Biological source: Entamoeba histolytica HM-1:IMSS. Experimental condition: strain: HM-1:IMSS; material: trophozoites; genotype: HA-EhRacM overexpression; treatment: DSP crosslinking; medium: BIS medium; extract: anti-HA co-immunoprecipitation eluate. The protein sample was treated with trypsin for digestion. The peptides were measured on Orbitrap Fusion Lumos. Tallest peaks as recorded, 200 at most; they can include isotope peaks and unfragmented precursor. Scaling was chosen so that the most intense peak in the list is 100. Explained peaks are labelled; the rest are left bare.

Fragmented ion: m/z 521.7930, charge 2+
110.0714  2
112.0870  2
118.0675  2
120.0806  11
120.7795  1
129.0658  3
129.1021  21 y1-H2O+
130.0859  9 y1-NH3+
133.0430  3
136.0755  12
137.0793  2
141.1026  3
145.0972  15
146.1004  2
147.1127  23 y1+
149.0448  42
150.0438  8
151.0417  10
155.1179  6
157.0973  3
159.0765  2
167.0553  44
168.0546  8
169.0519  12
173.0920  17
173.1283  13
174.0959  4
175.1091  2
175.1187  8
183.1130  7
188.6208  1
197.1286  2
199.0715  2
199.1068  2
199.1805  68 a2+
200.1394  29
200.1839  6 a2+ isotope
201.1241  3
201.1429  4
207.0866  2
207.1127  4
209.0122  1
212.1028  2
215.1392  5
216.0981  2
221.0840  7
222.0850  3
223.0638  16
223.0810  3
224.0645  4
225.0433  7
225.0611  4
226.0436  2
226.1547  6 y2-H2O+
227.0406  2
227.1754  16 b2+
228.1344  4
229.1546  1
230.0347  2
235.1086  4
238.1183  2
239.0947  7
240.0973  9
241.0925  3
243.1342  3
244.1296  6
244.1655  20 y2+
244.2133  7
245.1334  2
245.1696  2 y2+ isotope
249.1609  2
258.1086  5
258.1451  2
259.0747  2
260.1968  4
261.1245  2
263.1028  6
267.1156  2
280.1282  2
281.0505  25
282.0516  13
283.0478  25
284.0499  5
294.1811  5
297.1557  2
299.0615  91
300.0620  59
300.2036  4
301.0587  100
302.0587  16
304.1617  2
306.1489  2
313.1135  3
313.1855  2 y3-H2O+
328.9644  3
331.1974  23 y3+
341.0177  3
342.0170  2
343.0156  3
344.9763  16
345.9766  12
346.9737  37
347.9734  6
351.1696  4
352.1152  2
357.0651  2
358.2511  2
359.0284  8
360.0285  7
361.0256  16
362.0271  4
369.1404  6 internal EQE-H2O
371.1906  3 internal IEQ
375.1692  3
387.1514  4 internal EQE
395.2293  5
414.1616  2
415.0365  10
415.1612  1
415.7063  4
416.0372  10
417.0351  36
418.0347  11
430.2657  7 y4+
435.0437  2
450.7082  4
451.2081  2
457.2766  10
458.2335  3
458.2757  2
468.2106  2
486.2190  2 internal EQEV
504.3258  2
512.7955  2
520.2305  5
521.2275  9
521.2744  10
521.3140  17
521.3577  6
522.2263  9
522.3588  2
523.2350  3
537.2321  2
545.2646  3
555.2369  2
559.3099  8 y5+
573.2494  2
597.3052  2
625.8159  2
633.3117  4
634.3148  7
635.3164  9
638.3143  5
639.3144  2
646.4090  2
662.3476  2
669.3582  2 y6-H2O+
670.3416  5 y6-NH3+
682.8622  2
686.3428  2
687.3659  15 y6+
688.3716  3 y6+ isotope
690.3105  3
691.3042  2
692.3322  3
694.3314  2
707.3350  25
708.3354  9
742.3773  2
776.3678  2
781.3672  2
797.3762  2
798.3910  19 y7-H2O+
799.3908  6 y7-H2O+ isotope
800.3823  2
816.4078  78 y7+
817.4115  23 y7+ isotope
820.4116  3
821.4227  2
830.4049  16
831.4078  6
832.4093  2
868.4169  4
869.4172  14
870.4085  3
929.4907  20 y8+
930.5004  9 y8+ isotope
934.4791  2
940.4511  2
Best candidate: IIEQEVSPK
Confidence: 99%
Modifications: none
Precursor error: +0.8 ppm
Bonds covered: 8 of 8
Observed mass: 1041.571 Da